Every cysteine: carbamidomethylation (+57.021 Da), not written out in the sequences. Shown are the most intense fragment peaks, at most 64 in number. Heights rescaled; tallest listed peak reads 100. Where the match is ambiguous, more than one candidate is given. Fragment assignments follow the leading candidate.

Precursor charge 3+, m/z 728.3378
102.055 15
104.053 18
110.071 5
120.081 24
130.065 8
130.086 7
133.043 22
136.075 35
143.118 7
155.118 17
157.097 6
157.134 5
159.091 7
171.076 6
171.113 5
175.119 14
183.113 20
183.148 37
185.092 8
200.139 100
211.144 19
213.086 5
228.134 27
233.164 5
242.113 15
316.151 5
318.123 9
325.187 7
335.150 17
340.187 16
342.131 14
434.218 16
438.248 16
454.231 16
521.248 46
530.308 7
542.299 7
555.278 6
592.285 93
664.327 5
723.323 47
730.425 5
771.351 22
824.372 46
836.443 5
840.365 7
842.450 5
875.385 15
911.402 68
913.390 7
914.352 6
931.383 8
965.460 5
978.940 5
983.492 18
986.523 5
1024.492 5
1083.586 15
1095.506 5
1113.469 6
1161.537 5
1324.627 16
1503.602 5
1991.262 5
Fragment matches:
  175.119 y1 +R
  335.150 y2 +C
  434.218 y3 +V
  521.248 y4 +S
  592.285 y5 +A
  723.323 y6 +M
  824.372 y7 +T
  911.402 y8 +S
  1024.492 y9 +L
  228.134 b2 +NL
  325.187 b3 +P
  318.123 y2-NH3
  664.327 b6-NH3
  200.139 a2
  183.148 LP-CO internal
  211.144 LP internal
  340.187 PIE internal
  454.231 PIEN internal
  555.278 PIENT internal
  102.055 imm(E)
  104.053 imm(M)
  133.043 imm(C(cam))
Ranking:
* NLPIENTTDCLSTMASVCR as its M+1 isotope [90%]
Elemental formula: C87H148N26O33S3
Cleavages seen: 11 of 18
Source protein: CYFIP-related Rac1 interactor B (CYRIB, Q9NUQ9)
Location: 214-232
Precursor neutral mass: 2181.992 Da (M+1 peak)
Order not fixed by the main ion series: N1-L2, I4-C10

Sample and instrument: The specimen is from Homo sapiens. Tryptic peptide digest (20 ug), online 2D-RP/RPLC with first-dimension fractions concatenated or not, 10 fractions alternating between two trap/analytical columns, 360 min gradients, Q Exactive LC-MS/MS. Proteins were subjected to digestion with trypsin. The data were collected using HCD fragmentation.